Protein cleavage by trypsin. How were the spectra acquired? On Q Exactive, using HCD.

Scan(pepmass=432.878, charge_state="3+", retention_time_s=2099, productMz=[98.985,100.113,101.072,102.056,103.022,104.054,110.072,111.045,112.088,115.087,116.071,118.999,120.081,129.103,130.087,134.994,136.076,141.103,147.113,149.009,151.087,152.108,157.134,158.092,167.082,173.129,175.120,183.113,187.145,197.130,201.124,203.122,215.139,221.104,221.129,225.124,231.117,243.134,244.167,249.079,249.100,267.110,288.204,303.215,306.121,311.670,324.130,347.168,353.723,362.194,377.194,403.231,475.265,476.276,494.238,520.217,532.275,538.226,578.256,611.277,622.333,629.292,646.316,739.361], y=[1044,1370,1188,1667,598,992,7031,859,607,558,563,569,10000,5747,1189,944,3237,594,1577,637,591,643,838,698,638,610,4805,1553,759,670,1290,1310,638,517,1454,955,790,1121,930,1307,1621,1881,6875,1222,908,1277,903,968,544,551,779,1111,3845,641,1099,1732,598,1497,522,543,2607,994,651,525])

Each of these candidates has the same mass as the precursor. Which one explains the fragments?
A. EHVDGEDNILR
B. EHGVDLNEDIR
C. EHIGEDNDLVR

EHGVDLNEDIR, option B.

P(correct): 99%
Ions assigned:
ion	m/z
y1	175.120
y2	288.204
y3	403.231
y4	532.275
y5	646.316
b2	267.110
b3	324.130
b5	538.226
y1-NH3	158.092
y5-NH3	629.292
b2-H2O	249.100
b3-H2O	306.121
b5-H2O	520.217
a1	102.056
Imm-H	110.072
Imm-R-NH3	112.088